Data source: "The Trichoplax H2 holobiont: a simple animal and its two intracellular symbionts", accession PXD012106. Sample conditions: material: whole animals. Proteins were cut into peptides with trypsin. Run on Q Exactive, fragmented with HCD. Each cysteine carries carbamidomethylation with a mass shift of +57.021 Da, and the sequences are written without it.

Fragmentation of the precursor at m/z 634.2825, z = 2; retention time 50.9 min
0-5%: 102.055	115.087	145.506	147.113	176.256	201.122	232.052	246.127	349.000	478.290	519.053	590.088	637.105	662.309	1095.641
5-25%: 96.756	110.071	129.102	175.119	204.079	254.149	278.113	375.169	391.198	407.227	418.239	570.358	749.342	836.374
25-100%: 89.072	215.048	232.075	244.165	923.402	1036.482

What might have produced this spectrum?
ACISSSEDGSVR
Certainty: very high

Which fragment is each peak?
Imm-E at 102.055; y1 at 175.119; int(IS) at 201.122; a2 at 204.079; b2 at 232.075; y7(2+) at 375.169; y4 at 418.239; y6 at 662.309; y7 at 749.342; y8 at 836.374; y9 at 923.402; y10 at 1036.482